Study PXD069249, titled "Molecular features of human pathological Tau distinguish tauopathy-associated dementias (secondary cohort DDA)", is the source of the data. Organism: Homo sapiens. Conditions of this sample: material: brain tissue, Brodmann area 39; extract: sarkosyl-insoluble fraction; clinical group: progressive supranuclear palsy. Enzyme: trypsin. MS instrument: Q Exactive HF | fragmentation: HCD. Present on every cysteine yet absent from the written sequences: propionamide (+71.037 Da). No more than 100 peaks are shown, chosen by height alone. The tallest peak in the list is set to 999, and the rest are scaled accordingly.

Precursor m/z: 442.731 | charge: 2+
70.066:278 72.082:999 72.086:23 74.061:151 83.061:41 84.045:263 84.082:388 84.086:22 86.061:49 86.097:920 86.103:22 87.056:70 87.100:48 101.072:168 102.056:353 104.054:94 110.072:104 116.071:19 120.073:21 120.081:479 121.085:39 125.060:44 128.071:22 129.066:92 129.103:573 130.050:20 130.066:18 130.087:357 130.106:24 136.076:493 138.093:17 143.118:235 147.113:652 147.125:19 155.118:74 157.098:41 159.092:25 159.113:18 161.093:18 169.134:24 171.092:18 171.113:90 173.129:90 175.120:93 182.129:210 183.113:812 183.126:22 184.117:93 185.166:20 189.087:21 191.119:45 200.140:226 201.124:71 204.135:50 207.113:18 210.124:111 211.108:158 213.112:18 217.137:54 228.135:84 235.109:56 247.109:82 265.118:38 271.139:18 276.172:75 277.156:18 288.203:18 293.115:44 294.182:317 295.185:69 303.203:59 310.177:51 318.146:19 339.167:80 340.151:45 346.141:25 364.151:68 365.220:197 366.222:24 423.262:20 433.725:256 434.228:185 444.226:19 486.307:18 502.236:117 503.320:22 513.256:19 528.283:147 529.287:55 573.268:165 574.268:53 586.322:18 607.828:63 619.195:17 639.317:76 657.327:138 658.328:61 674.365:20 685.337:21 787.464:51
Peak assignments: imm. V (72.082) | imm. E-18 (84.045) | imm. K-17 (84.082) | a1 (101.072) | imm. E (102.056) | imm. F (120.081) | imm. F iso1 (121.085) | y1-18 (129.103) | y1-17 (130.087) | imm. Y (136.076) | y1 (147.113) | a2 (200.140) | int YA-28 (207.113) | b2-18 (210.124) | b2-17 (211.108) | b2 (228.135) | int YA (235.109) | int EY-28 (265.118) | y2-18 (276.172) | y2-17 (277.156) | int EY (293.115) | y2 (294.182) | y2 iso1 (295.185) | b3-18 (339.167) | b3-17 (340.151) | int EYA-18 (346.141) | int EYA (364.151) | y3 (365.220) | y3 iso1 (366.222) | parent-18(2+) (433.725) | parent-18(2+) iso1 (434.228) | b4-18 (502.236) | y4 (528.283) | y4 iso1 (529.287) | b5-18 (573.268) | b5-18 iso1 (574.268) | y5-18 (639.317) | y5 (657.327) | y5 iso1 (658.328)
Assignment: QVEYAFK 99%
Calculated monoisotopic mass: 883.4440 Da | Matched intensity: 62% | Bond coverage: 5 of 6 | Species: Homo sapiens | Precursor neutral mass: 883.447 Da | Specificity: one end was not made by the enzyme